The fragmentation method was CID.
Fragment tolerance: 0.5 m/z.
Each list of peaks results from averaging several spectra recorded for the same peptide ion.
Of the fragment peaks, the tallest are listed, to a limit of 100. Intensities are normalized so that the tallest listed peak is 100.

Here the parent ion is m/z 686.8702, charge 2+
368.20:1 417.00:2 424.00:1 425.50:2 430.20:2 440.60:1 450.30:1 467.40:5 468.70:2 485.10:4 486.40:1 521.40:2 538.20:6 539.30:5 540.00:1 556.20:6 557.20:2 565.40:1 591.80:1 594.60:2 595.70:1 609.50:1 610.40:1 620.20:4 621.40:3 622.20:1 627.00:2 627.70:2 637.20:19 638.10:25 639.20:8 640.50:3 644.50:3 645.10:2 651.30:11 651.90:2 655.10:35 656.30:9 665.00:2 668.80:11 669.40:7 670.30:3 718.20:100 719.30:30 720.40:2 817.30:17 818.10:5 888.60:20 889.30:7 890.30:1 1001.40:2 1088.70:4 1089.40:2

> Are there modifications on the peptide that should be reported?
Nope.

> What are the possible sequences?
ANVSIAVPGFQNR [almost certain, 99%]

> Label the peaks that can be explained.
* 718.20 = y6
* 655.10 = b7
* 719.30 = y6 M+1
* 638.10 = b7-17
* 888.60 = y8
* 637.20 = b7-18
* 817.30 = y7
* 651.30 = y12(2+)
* 639.20 = b7-17 M+1
* 538.20 = b6-18
* 556.20 = b6
* 485.10 = b5
* 557.20 = b6 M+1

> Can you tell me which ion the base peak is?
mz=718.20; ion=y6; description=the last 6 residues (PGFQNR), charge 1+